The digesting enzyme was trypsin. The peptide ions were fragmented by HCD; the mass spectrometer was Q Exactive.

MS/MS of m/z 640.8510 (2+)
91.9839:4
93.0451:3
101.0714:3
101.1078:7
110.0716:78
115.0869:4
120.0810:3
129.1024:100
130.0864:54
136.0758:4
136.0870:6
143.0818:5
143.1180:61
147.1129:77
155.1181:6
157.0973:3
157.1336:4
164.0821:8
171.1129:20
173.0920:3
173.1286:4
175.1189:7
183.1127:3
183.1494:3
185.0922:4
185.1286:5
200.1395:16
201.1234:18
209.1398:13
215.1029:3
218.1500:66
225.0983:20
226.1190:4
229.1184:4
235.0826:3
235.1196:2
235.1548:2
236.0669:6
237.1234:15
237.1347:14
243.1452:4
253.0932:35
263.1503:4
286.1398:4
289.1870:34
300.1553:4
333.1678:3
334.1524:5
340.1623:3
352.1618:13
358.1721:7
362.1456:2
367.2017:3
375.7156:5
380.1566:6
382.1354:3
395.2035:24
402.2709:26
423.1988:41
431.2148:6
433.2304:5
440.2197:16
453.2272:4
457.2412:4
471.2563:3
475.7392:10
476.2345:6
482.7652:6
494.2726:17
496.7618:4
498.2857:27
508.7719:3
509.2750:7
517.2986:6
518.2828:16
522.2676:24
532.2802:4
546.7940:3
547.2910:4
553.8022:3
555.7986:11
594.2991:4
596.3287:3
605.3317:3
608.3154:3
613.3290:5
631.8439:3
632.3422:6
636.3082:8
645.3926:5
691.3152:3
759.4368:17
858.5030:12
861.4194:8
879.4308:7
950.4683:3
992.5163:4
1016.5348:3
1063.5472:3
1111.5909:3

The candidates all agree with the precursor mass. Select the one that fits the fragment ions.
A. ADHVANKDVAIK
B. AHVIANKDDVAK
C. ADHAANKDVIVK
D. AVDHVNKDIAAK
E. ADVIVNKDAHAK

The answer is AVDHVNKDIAAK, option D. b and y ions matched: 6 for A, 6 for B, 2 for C, 22 for D and 7 for E.

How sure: very strong, 99%
Matched peaks: 101.1078 -> immonium K, 110.0716 -> immonium H, 115.0869 -> internal-AA-28, 129.1024 -> y1-18, 130.0864 -> y1-17, 143.0818 -> internal-AA, 143.1180 -> a2, 147.1129 -> y1, 157.1336 -> internal-IA-28, 171.1129 -> b2, 185.1286 -> internal-IA, 200.1395 -> y2-18, 201.1234 -> y2-17, 209.1398 -> internal-HV-28, 215.1029 -> internal-VD, 218.1500 -> y2, 225.0983 -> internal-DH-28, 229.1184 -> internal-DI, 237.1347 -> internal-HV, 243.1452 -> internal-NK, 253.0932 -> internal-DH, 286.1398 -> b3, 289.1870 -> y3, 300.1553 -> internal-DIA, 352.1618 -> internal-VDH, 358.1721 -> internal-NKD, 395.2035 -> a4, 402.2709 -> y4, 423.1988 -> b4, 431.2148 -> b8-18^2, 440.2197 -> b8^2, 457.2412 -> internal-VNKD, 471.2563 -> internal-NKDI, 494.2726 -> a5, 496.7618 -> b9^2, 498.2857 -> y9^2, 517.2986 -> y5, 522.2676 -> b5, 532.2802 -> b10^2, 546.7940 -> y10-18^2, 547.2910 -> y10-17^2, 555.7986 -> y10^2, 596.3287 -> y11-18^2, 605.3317 -> y11^2, 608.3154 -> a6, 631.8439 -> precursor-18^2, 632.3422 -> precursor-17^2, 636.3082 -> b6, 645.3926 -> y6, 759.4368 -> y7, 858.5030 -> y8, 861.4194 -> b8-18, 879.4308 -> b8, 992.5163 -> b9, 1063.5472 -> b10